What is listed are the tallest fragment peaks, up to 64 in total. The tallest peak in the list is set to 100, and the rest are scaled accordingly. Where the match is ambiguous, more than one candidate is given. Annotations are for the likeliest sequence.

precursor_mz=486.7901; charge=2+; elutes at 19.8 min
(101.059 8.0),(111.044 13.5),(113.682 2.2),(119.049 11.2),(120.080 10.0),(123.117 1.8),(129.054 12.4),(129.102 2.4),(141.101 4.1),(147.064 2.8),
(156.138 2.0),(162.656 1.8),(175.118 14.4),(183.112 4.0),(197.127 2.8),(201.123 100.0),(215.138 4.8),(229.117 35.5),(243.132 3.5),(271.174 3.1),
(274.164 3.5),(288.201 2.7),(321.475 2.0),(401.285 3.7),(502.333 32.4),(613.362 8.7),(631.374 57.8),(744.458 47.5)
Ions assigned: 175.118 is y(1) | 288.201 is y(2) | 401.285 is y(3) | 502.333 is y(4) | 631.374 is y(5) | 744.458 is y(6) | 229.117 is b(2) | 271.174 is y(2)-NH3 | 613.362 is y(5)-H2O | 201.123 is a(2) | 197.127 is int. TI-H2O | 215.138 is int. TI | 243.132 is int. LE
Plausible peptides:
  DLLETILR | secure
Molecular formula: C43H77N11O14; Monoisotopic mass: 971.5651 Da; Precursor error: +0.5 ppm; Explained intensity: 79%; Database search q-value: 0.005; Protein: TSET complex member tstB (tstB, Q54TB8); Residues: 82-89; Taxon: Dictyostelium discoideum

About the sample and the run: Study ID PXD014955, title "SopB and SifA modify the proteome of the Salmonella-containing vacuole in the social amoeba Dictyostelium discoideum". Species in the dataset: Dictyostelium discoideum and Salmonella enterica subsp. enterica serovar Typhimurium str. 14028S. Recorded for this sample: fraction: gel slice 3. Enzyme: trypsin. Fragmentation by HCD; spectra measured on Q Exactive.